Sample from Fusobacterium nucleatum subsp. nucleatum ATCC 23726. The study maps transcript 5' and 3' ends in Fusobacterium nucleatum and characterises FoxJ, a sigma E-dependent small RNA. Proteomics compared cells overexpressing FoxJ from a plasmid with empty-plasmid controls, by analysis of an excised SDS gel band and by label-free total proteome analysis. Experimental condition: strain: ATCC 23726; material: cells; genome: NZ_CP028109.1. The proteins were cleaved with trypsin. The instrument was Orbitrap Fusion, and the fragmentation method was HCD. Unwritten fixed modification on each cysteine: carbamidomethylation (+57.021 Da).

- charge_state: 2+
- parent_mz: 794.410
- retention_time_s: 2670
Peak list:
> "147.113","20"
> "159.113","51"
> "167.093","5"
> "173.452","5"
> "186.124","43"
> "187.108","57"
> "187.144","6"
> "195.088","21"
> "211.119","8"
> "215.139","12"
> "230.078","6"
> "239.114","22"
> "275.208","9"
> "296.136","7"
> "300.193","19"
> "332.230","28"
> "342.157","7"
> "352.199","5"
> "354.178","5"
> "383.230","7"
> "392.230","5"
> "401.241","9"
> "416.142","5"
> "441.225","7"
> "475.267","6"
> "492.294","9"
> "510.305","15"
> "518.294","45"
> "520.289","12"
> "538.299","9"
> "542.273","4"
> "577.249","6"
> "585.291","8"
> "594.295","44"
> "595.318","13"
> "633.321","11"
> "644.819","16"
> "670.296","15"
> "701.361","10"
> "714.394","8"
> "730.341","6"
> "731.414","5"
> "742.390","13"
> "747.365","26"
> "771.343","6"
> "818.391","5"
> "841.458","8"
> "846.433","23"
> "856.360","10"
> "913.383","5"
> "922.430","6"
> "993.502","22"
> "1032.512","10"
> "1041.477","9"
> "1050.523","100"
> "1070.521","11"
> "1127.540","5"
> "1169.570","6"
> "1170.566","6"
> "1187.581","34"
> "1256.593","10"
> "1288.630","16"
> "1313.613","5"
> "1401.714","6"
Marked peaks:
ion	m/z
y1 +K	147.113
y2 +K	275.208
y3 +G	332.230
y5 +GE	518.294
y6 +D	633.321
y7 +N	747.365
y8 +V	846.433
y9 +F	993.502
y10 +G	1050.523
y11 +H	1187.581
y11++	594.295
y12 +T	1288.630
y12++	644.819
y13 +L	1401.714
y13++	701.361
b2 +SV	187.108
b3 +L	300.193
b4 +T	401.241
b5 +H	538.299
b6 +G	595.318
b7 +F	742.390
b8 +V	841.458
b10 +ND	1070.521
b11 +G	1127.540
b12 +E	1256.593
b13 +G	1313.613
y7-NH3	730.341
y10-H2O	1032.512
y11-H2O	1169.570
y11-NH3	1170.566
y11-H2O++	585.291
b4-H2O	383.230
b5-H2O	520.289
a2	159.113
a5	510.305
a7	714.394
int. HG-CO	167.093
int. GK	186.124
int. LT-CO	187.144
int. HG	195.088
int. TH-CO	211.119
int. LT	215.139
int. ND	230.078
int. TH	239.114
int. THG	296.136
int. HGF	342.157
int. LTH	352.199
int. NDGE	416.142
int. HGFV	441.225
Interpretation: SVLTHGFVNDGEGKK
How sure: 99%
Modifications: none; Elemental formula: C69H110N20O23; Bonds covered: 13 of 14; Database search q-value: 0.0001; Source protein: Isoleucine--tRNA ligase (ileS, Q8RH47); Precursor neutral mass: 1586.805 Da; Order not shown by the fragments: S1-V2